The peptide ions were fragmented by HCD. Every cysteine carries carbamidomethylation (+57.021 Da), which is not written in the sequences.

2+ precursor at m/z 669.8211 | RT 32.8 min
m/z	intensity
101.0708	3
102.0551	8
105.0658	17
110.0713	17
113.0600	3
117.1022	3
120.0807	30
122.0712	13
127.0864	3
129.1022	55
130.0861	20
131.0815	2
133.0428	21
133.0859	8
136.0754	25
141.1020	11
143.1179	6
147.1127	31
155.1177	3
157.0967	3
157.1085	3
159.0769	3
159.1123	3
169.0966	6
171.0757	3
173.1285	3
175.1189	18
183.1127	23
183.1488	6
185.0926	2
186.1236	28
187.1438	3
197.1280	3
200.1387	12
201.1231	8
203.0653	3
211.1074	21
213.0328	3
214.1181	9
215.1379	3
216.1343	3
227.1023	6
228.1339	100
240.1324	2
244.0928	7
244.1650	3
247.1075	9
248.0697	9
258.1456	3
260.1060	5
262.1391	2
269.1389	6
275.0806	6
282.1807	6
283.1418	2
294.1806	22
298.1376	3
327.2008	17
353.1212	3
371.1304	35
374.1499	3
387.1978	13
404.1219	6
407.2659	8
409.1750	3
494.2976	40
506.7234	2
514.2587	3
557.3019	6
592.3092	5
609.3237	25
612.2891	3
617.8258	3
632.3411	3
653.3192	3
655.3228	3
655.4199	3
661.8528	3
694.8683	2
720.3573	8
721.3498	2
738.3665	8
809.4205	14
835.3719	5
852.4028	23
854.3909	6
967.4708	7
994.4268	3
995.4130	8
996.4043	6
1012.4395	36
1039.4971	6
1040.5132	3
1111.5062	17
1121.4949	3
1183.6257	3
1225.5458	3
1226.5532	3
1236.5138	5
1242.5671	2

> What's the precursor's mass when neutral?
A neutral mass of 1337.628 Da follows from (m/z − 1.00728) × 2.

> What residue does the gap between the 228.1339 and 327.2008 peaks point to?
Here the gap is 99.0669, a match for valine (V) with its residue mass of 99.0684.

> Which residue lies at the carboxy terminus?
K, lysine.

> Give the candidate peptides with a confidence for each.
INVCNEN[Deamidated]SLFK (0.99)

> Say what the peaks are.
147.11 y1, 294.18 y2, 407.27 y3, 494.30 y4, 609.32 y5, 738.37 y6, 852.40 y7, 1012.44 y8, 506.72 y8²⁺, 1111.51 y9, 1225.55 y10, 228.13 b2, 327.20 b3, 129.10 y1-H2O, 130.09 y1-NH3, 720.36 y6-H2O, 994.43 y8-H2O, 995.41 y8-NH3, 211.11 b2-NH3, 200.14 a2, 173.13 internal-SL-CO, 183.11 internal-SL-H2O, 186.12 internal-NV-CO, 201.12 internal-SL, 203.07 internal-N[Deamidated]S, 214.12 internal-NV, 244.09 internal-NE, 260.11 internal-VC, 275.08 internal-CN, 374.15 internal-NVC, 404.12 internal-CNE, 102.06 immonium E, 120.08 immonium F, 133.04 immonium C(cam), 1226.55 y10 isotope
Likely also present: SCCTSVNEVICHGIPDR/3 at m/z 668.63, with 175.12 y1, 248.07 b2, 387.20 y3, 557.30 y5, 854.39 y7, 967.47 y8